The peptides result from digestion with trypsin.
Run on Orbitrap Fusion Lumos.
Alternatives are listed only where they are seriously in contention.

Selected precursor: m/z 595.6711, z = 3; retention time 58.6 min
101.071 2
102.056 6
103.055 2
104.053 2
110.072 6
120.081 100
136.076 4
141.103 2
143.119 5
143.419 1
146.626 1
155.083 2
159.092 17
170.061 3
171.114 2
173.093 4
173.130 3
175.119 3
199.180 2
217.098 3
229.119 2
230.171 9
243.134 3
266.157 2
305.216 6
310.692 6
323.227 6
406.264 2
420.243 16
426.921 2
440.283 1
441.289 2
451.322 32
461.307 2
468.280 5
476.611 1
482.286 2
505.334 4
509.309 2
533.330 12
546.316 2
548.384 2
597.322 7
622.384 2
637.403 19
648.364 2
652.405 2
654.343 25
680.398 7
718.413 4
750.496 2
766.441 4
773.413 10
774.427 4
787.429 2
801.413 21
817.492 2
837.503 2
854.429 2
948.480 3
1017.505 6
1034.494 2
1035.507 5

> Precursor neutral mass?
The calculation (m/z − 1.00728) × 3 returns 1783.991 Da.

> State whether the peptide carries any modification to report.
Yes, as follows: a TMTpro tag on the N-terminus and a TMTpro tag on K9.

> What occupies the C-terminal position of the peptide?
K, that is, lysine.

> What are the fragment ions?
102.056 (imm E) | 120.081 (imm F) | 136.076 (imm Y) | 159.092 (imm W) | 305.216 (whole tag) | 310.692 (y2-17^2) | 440.283 (a1) | 451.322 (y1) | 468.280 (b1) | 597.322 (b2) | 637.403 (y2) | 654.343 (b3) | 773.413 (a4) | 801.413 (b4) | 948.480 (b5) | 1017.505 (b6-18) | 1035.507 (b6)

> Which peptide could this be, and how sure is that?
(tmtpro)-YEGFFSLWK(tmtpro) (prob. 99%)